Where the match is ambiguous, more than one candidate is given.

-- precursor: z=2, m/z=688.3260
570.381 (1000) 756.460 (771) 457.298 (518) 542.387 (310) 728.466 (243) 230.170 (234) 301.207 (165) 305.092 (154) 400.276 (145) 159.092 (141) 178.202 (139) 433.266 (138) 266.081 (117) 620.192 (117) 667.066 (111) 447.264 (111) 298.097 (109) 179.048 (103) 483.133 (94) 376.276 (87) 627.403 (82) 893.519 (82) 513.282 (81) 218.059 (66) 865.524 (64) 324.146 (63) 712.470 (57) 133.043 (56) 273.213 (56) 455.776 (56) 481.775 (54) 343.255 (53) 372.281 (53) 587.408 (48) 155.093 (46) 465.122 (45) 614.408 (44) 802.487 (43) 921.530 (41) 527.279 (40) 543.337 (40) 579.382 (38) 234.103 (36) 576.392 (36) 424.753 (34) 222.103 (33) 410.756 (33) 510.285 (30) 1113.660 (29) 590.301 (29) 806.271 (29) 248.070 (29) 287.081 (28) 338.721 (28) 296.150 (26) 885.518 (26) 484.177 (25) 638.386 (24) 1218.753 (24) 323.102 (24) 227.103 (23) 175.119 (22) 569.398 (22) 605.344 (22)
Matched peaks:
y(1) +C(cam): 179.048
y(2) +S: 266.081
y(3) +G: 323.102
y(4) +C(cam): 483.133
y(5) +H: 620.192
y(6) +W: 806.271
b(1) +(tmt)-A: 301.207
b(2) +V: 400.276
b(3) +G: 457.298
b(4) +I: 570.381
b(5) +W: 756.460
b(6) +H: 893.519
b(6)++: 447.264
b(7)++ +C(cam): 527.279
y(2)-H2O: 248.070
y(3)-H2O: 305.092
y(4)-H2O: 465.122
b(9)-H2O++: 590.301
a(1): 273.213
a(2): 372.281
a(4): 542.387
a(5): 728.466
a(6): 865.524
int C(cam)G: 218.059
int WH-CO: 296.150
int HC(cam): 298.097
int WH: 324.146
int WHC(cam): 484.177
immonium C(cam): 133.043
immonium W: 159.092
intact tag: 230.170
Candidate: (tmt)-AVGIWHC(cam)GSC(cam)
Chance of being right: 99%
Modifications: a TMT 6/10/11-plex tag on the N-terminus, carbamidomethylation on C7 and carbamidomethylation on C10
Molecular formula: C56[13C]4H91N16[15N]O16S2
Calculated monoisotopic mass: 1374.6376 Da
Backbone bonds with an ion: 9 of 9
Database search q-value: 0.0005
Source protein: Large ribosomal subunit protein eL43 (Rpl37a, P61514)
Taxon: Mus musculus
Measured neutral mass: 1374.637 Da
Cleavage: one end was not made by the enzyme
Order not shown by the fragments: none

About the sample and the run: The material is from Mus musculus. The sample: run type: fraction series; material: liver; genotype: Hlcs floxed; time: 24 h fasted; tmt mix: eGFP-injected control and iCre-injected Hlcs liver knockout; fraction: 6. The protein sample was treated with trypsin for digestion. The fragmentation method was HCD, and the measurements were made on Orbitrap Fusion Lumos.